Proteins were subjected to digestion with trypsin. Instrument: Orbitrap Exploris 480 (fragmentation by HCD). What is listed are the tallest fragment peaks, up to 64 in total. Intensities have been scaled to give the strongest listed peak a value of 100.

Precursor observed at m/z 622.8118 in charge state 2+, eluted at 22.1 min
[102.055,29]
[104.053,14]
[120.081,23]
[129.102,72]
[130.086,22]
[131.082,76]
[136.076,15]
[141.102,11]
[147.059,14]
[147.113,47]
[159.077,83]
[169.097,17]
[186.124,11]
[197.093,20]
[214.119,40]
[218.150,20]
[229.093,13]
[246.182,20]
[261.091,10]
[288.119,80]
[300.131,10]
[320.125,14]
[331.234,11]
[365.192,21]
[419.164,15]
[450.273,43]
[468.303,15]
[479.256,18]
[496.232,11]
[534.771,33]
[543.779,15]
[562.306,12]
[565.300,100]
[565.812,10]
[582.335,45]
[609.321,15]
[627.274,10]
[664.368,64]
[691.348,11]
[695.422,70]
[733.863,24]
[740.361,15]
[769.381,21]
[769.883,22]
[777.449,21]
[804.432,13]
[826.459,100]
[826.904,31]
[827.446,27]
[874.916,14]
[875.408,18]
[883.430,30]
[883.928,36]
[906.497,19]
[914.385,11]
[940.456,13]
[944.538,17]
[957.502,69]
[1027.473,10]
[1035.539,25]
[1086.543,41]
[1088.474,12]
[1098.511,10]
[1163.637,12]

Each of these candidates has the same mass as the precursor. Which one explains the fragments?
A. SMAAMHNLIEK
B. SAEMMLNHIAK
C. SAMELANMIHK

Answer: B
Counting the matched b and y ions gives 2 for A, 16 for B and 7 for C.

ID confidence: almost certain, 99%
Fragment assignments: immonium E 102.055 | immonium M 104.053 | y1-H2O+ 129.102 | y1-NH3+ 130.086 | a2+ 131.082 | y1+ 147.113 | b2+ 159.077 | y2+ 218.150 | internal EM 261.091 | b3+ 288.119 | y3+ 331.234 | internal LNH 365.192 | b4+ 419.164 | y8++ 479.256 | internal MLNH 496.232 | y9-H2O++ 534.771 | y9++ 543.779 | y5+ 582.335 | y6+ 695.422 | y7+ 826.459 | b8+ 914.385 | y8+ 957.502 | b9+ 1027.473 | y9+ 1086.543 | b10+ 1098.511